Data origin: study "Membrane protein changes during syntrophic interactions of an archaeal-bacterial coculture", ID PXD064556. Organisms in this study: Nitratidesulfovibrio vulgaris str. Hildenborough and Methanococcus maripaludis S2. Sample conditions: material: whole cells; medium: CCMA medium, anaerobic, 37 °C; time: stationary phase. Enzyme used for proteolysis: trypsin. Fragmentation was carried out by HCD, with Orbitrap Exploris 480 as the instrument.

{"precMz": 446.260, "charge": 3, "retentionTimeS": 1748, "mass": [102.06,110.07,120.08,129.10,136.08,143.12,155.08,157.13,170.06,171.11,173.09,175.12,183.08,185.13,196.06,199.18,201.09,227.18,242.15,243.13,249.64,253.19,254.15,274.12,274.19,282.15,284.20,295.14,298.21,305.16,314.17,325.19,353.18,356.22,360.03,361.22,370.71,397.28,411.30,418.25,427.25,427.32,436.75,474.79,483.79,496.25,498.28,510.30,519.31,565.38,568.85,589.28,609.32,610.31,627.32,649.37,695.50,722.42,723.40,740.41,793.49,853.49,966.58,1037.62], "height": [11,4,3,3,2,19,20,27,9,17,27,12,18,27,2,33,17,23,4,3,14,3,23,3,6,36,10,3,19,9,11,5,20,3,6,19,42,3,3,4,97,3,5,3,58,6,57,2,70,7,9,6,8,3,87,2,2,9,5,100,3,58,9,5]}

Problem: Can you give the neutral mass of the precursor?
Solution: By the relation M = (m/z − 1.00728) × 3, M is 1335.758 Da.

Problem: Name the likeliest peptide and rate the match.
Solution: EAVALLLEHSVR
Confidence in the match: very high
Could also be: none found

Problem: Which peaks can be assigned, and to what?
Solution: y1 at 175.12; y2 at 274.19; y3 at 361.22; y4 at 498.28; y4²⁺ at 249.64; y5 at 627.32; y5²⁺ at 314.17; y6 at 740.41; y6²⁺ at 370.71; y7 at 853.49; y7²⁺ at 427.25; y8 at 966.58; y8²⁺ at 483.79; y9 at 1037.62; y9²⁺ at 519.31; y10²⁺ at 568.85; b2 at 201.09; y5-H2O²⁺ at 305.16; y7-H2O²⁺ at 418.25; y8-H2O²⁺ at 474.79; y9-H2O²⁺ at 510.30; b2-H2O at 183.08; b3-H2O at 282.15; b4-H2O at 353.18; a1 at 102.06; a2 at 173.09; internal-AV-CO at 143.12; internal-AL-CO at 157.13; internal-AV at 171.11; internal-AL at 185.13; internal-LL-CO at 199.18; internal-LL at 227.18; internal-AVA at 242.15; internal-LE at 243.13; internal-VAL at 284.20; internal-ALL at 298.21; internal-LLE at 356.22; internal-VALL at 397.28; internal-ALLL at 411.30; imm(H) at 110.07

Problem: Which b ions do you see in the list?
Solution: b2.

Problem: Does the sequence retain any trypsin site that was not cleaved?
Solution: No, none.